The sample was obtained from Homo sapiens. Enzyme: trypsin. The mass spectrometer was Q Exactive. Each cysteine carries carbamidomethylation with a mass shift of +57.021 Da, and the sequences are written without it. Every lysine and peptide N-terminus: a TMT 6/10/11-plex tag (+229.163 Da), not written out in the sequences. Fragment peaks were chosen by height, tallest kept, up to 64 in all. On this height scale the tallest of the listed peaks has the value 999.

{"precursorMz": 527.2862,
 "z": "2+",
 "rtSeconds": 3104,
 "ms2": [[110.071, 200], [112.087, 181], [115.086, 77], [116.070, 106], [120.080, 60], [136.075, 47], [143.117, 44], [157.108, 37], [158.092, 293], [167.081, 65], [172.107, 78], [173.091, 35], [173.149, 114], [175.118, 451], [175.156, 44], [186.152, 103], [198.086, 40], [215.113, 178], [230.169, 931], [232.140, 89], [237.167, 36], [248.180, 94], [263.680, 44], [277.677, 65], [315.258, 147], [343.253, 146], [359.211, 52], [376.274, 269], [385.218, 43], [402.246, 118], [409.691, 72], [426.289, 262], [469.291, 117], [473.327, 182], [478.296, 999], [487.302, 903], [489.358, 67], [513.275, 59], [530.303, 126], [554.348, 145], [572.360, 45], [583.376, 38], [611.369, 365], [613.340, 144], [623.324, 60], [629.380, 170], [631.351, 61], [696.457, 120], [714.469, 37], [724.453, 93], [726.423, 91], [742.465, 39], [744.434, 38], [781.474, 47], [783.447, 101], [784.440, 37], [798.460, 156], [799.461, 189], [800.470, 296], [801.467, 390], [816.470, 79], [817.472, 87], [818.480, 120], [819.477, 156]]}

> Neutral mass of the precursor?
A neutral mass of 1052.558 Da follows from (m/z − 1.00728) × 2.

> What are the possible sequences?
{"LT(+79.97)QGIGR": "high"}

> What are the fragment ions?
immonium R-NH3 (112.09); y1-H2O (157.11); y1-NH3 (158.09); y1 (175.12); y2-NH3 (215.11); intact tag (230.17); y2 (232.14); a1 (315.26); b1 (343.25); y4-NH3 (385.22); y4 (402.25); b2-H3PO4 (426.29); p-H3PO4(2+) (478.30); y5-NH3 (513.28); y5 (530.30); b3-H3PO4 (554.35); b4-H3PO4 (611.37); y6-H3PO4 (613.34); b5-H3PO4 (724.45); b6-H3PO4 (781.47)

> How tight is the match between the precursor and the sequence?
From the calculated m/z, 527.2864, an error of -0.4 ppm follows.

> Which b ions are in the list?
b1.

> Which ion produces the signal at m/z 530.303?
For m/z 530.303, the assignment is y5: the last 5 residues (QGIGR), charge 1+.